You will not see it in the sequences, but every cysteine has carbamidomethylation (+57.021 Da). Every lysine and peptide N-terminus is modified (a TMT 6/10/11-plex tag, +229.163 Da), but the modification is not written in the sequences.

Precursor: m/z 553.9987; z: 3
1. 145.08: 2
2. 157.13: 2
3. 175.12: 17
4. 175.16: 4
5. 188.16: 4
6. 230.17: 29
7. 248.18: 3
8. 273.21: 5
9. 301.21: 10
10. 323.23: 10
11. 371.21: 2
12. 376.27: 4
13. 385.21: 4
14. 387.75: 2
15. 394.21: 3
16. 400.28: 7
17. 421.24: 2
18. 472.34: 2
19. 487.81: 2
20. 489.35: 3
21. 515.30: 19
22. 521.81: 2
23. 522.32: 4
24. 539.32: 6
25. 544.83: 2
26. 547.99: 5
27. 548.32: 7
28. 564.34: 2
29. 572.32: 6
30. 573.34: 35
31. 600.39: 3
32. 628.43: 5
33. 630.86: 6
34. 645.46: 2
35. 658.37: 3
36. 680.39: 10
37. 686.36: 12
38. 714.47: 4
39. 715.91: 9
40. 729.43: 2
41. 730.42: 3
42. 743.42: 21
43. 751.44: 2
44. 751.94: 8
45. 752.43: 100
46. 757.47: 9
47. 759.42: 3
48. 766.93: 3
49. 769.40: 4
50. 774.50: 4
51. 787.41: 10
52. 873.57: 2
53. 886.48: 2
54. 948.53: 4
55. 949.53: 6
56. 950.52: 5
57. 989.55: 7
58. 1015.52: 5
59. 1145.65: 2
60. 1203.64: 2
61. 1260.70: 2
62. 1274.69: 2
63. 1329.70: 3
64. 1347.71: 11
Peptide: AVDGNTVELKR
Est. probability: 0.99
Other candidates: n/a
Modifications: only the fixed ones; Share of listed intensity explained: 50%; Bond coverage: 9 of 10; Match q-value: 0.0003; Measured neutral mass: 1658.974 Da; Peptide ends: one end was not made by the enzyme; Residues the ladder does not order: L9-K10
Fragment ions:
175.12,y1
230.17,cleaved tag
273.21,a1
301.21,b1
323.23,y3^2
387.75,y4^2
400.28,b2
487.81,y6^2
515.30,b3
544.83,y7^2
547.99,precursor-18^3
548.32,precursor-17^3
564.34,y8-18^2
572.32,b4
573.34,y8^2
600.39,internal ELK
628.43,y3-17
630.86,y9^2
645.46,y3
658.37,a5
680.39,y10^2
686.36,b5
757.47,y4-17
759.42,a6
769.40,b6-18
774.50,y4
787.41,b6
873.57,y5
886.48,b7
1015.52,b8
1260.70,y9

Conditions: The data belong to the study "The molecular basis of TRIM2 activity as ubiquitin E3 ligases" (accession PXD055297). Species listed for the study: Homo sapiens and Mus musculus. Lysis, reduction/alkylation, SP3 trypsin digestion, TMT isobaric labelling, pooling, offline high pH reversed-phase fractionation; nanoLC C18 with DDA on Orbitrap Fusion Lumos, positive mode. Sample conditions: method: TMT isobaric labelling, high pH reversed-phase fractionation, nanoLC-MS/MS DDA; fraction: fraction 11. The protein sample was treated with trypsin for digestion. Fragmentation mode: HCD.